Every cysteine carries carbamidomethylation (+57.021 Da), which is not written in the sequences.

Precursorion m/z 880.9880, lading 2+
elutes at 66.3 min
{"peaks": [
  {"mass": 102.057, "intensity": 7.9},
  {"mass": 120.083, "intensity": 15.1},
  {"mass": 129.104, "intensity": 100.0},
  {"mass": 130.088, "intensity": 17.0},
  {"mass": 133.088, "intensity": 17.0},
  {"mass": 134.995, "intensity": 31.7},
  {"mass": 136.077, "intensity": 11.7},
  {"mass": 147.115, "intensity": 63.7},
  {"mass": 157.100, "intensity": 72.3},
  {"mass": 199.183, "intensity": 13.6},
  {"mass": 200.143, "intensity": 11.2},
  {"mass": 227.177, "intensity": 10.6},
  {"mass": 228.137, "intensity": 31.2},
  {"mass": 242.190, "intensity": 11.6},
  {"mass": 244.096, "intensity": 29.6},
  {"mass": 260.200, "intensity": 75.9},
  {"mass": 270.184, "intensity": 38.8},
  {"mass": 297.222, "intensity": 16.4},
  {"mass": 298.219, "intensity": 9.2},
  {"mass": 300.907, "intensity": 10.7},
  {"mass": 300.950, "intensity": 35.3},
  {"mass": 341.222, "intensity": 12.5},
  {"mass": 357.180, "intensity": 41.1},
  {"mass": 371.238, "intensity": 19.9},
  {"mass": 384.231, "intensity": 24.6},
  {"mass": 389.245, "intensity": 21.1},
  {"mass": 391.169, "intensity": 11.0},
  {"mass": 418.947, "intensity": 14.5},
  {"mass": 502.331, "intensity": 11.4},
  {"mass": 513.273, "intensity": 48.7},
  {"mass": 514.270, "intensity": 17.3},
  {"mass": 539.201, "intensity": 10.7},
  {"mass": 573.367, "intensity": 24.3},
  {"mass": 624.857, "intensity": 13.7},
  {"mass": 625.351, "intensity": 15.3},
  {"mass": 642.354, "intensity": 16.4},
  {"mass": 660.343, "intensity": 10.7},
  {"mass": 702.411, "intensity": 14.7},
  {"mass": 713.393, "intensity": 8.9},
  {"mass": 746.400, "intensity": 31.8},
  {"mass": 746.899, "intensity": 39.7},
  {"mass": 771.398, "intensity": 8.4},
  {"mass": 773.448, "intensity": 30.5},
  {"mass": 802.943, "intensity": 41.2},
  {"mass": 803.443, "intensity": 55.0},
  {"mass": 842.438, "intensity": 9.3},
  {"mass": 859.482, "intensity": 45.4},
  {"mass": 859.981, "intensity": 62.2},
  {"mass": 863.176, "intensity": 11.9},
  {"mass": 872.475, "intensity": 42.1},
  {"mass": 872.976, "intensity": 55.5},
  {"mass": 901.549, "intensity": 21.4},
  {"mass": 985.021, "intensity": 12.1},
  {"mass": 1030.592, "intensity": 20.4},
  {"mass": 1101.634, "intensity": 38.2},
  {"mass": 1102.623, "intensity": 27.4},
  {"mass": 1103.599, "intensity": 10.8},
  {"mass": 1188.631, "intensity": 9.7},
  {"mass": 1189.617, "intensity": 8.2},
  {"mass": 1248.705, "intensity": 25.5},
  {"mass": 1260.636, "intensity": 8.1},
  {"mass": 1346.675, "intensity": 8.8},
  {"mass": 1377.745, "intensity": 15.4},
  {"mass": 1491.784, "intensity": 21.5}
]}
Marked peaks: 147.115 [y1 +K] | 260.200 [y2 +I] | 389.245 [y3 +E] | 502.331 [y4 +L] | 573.367 [y5 +A] | 702.411 [y6 +E] | 773.448 [y7 +A] | 901.549 [y8 +K] | 1030.592 [y9 +E] | 1101.634 [y10 +A] | 1248.705 [y11 +F] | 624.857 [y11++] | 1377.745 [y12 +E] | 1491.784 [y13 +N] | 746.400 [y13++] | 802.943 [y14++ +I] | 157.100 [b1 +(carb)-I] | 270.184 [b2 +I] | 384.231 [b3 +N] | 513.273 [b4 +E] | 660.343 [b5 +F] | 130.088 [y1-NH3] | 371.238 [y3-H2O] | 129.104 [a1] | 242.190 [a2] | 872.475 [p-NH3++] | 200.143 [KA internal] | 228.137 [IN internal] | 244.096 [NE internal] | 357.180 [INE internal] | 391.169 [NEF internal] | 102.057 [E immonium] | 120.083 [F immonium] | 746.899 [y13++ iso1] | 803.443 [y14++ iso1] | 872.976 [p-NH3++ iso1]
Hits: {"(carb)-IINEFAEKAEALEIK": "90%"}
Modifications: carbamylation on the N-terminus; Chemical formula: C79H129N19O26; Precursor error: +14.7 ppm; Share of listed intensity explained: 71%; Source protein: Large ribosomal subunit protein uL10 (rplJ, A0A2R7ZTL2); Protein positions: 96-110; Order not shown by the fragments: none

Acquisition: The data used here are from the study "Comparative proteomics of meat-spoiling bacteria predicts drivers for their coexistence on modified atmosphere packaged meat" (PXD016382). Sample details: material: bacterial cells; medium: meat simulation medium; time: exponential growth phase. For digestion, trypsin was used. Peptides were fragmented with HCD and the spectra were recorded on Q Exactive HF-X.